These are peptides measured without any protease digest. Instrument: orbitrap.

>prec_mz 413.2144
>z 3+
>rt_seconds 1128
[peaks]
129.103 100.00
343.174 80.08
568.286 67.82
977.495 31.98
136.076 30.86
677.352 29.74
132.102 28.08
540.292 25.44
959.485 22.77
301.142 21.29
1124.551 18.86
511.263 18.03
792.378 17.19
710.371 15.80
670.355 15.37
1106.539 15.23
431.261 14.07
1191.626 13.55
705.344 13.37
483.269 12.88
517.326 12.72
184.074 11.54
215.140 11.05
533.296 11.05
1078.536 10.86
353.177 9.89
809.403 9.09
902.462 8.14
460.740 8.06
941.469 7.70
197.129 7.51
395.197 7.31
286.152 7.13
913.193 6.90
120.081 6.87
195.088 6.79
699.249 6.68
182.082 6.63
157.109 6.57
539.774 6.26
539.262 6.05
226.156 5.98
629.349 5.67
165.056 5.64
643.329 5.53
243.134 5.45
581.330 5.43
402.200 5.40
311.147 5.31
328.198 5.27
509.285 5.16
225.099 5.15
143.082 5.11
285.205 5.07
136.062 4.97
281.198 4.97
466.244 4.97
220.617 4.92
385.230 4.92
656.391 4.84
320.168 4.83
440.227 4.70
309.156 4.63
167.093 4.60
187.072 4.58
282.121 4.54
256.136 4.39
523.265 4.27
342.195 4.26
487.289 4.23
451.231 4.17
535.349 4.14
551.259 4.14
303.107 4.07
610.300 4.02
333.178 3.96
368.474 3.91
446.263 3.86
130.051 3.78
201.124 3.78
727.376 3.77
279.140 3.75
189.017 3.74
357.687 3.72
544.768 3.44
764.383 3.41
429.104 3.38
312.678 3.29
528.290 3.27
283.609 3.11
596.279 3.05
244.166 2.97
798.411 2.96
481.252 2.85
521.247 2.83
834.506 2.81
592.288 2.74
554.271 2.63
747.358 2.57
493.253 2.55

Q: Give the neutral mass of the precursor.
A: Computed: 1236.621 Da. Method: (m/z − 1.00728) × 3.

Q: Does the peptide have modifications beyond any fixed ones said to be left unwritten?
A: No, nothing to report.

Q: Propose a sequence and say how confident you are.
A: REGPAGHSKGEL 99%

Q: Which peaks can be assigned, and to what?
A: 132.102: y1+ | 446.263: y4+ | 533.296: y5+ | 670.355: y6+ | 727.376: y7+ | 798.411: y8+ | 286.152: b2+ | 343.174: b3+ | 440.227: b4+ | 220.617: b4++ | 511.263: b5+ | 256.136: b5++ | 568.286: b6+ | 705.344: b7+ | 353.177: b7++ | 792.378: b8+ | 460.740: b9++ | 977.495: b10+ | 1106.539: b11+ | 243.134: y2-H2O+ | 493.253: b5-H2O+ | 551.259: b6-NH3+ | 902.462: b9-H2O+ | 959.485: b10-H2O+ | 544.768: b11-H2O++ | 483.269: a5+ | 540.292: a6+ | 677.352: a7+ | 764.383: a8+ | 1078.536: a11+ | 282.121: internal GHS | 402.200: internal SKGE

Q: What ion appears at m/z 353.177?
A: That peak, m/z 353.177, is b7++: the first 7 residues (REGPAGH), charge 2+.